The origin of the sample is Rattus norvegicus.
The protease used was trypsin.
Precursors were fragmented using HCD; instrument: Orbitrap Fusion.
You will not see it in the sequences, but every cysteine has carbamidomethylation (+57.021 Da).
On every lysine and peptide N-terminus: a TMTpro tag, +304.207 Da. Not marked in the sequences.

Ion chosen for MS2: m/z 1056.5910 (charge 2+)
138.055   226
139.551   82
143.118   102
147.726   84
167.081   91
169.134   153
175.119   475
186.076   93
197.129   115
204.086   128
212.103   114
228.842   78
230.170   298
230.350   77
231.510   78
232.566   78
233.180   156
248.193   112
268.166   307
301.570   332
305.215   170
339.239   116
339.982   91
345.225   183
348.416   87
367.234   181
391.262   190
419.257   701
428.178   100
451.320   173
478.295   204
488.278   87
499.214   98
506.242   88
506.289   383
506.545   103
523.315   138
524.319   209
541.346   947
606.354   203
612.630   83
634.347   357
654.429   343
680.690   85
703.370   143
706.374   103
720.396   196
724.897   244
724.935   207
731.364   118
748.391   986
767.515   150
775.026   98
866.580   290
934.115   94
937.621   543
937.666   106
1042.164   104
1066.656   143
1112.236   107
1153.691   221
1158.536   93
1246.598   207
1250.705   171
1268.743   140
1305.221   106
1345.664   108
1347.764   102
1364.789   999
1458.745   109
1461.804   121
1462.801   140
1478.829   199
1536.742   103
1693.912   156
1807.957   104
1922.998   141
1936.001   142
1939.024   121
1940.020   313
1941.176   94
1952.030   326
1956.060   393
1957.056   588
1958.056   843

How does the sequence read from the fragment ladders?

The neutral mass of the precursor (m/z 1056.5910, 2+) is 2111.167 Da.

In the y series, reading runs from the C-terminus and begins at water plus a proton (19.018):
y1 175.119: +156.101 = R
y3 345.225: +170.106 = a gap consistent with A + V, or G + L/I
y5 541.346: +196.121 = a gap consistent with P + V
y6 654.429: +113.083 = L/I
y7 767.515: +113.086 = L/I
y8 866.580: +99.065 = V
y9 937.621: +71.041 = A
y10 1066.656: +129.035 = E
y11 1153.691: +87.035 = S
y13 1364.789: +211.098 = a gap consistent with N + P
y14 1478.829: +114.040 = N
y16 1693.912: +215.083 = a gap consistent with N + T, or Q + S
Difference between MH+ and the last y ion: 418.26 = N with the terminal +304.21

b fragments, read from the N-terminus, starting with one proton (1.007):
b1 419.257: +418.250 = N with the terminal +304.21
b2 506.289: +87.032 = S
b3 634.347: +128.058 = Q
b4 748.391: +114.044 = N
b ion 1246.598: +498.207 = an open gap
b ion 1345.664: +99.066 = V
b ion 1458.745: +113.081 = L/I

Result: NSQN<211.098>SEAVLL<196.121><170.106>R, incomplete where a mass is shown. Read L as L or I.

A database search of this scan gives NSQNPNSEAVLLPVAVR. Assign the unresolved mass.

211.098 = PN (calculated 211.096)
196.121 = PV (calculated 196.121)
170.106 = AV (calculated 170.106)
Calculated mass 2111.166 Da; observed 2111.167 Da.

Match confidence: 99%
Ion assignments:
y1 175.12
y3 345.23
y5 541.35
y6 654.43
y7 767.52
y8 866.58
y9 937.62
y10 1066.66
y11 1153.69
y13 1364.79
y14 1478.83
y16 1693.91
b1 419.26
b2 506.29
b3 634.35
b4 748.39
b9 1246.60
b10 1345.66
b11 1458.75
y5-NH3 524.32
y12-NH3 1250.71
y13-NH3 1347.76
y14-NH3 1461.80
b2-H2O 488.28
b4-NH3 731.36
b8-NH3 1158.54
a1 391.26
a2 478.30
a3 606.35
a4 720.40
internal PV-CO 169.13
internal PV 197.13
internal NP 212.10
internal PVA 268.17
internal PVAV 367.23
internal PNSE 428.18
internal PNSEA 499.21
cleaved tag 305.22
y14-NH3 M+1 1462.80